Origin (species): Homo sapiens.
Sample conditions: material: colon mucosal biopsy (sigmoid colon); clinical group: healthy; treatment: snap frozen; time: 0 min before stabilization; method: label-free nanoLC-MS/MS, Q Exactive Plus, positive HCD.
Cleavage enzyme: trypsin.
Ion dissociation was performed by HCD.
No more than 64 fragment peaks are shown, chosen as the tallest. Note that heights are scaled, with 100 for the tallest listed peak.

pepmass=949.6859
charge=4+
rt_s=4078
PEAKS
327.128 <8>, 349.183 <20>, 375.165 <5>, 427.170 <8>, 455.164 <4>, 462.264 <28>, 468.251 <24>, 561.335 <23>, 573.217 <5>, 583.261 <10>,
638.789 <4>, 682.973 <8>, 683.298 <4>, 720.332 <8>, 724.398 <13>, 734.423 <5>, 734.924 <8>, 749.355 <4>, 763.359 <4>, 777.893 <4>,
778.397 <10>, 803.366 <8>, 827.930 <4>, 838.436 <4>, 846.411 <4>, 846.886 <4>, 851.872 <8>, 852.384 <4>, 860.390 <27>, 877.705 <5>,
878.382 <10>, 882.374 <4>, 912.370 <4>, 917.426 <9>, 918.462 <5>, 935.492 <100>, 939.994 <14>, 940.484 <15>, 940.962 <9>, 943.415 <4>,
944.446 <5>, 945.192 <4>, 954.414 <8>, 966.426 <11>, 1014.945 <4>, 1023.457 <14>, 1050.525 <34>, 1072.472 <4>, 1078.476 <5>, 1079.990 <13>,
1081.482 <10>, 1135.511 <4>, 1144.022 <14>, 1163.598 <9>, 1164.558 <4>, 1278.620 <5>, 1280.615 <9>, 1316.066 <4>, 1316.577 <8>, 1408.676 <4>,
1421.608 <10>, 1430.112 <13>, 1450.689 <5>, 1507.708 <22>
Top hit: (+42.01)-HGGYKPSDEHKTDLNPDNLQGGDDLDPNYVLSSR
Est. probability: 0.90
Modified residues: acetylation on the N-terminus
Theoretical neutral mass: 3794.7408 Da
Bonds covered: 12 of 33
Neutral mass: 3794.714 Da
Order not fixed by the main ion series: H1-N18, L19-Q20, G22-D23, S32-R34
Ions assigned: internal-NPD 327.128 | y3 349.183 | internal-PNY 375.165 | y4 462.264 | y8(2+) 468.251 | y5 561.335 | b18(3+) 683.298 | y6 724.398 | y7 838.436 | b15-H2O(2+) 852.384 | b24(3+) 878.382 | y8-NH3 918.462 | y8 935.492 | parent-H2O(4+) 945.192 | b26(3+) 954.414 | y9 1050.525 | b19-NH3(2+) 1072.472 | y10 1163.598 | b21-H2O(2+) 1164.558 | y11 1278.620 | y13 1450.689 | y14 1507.708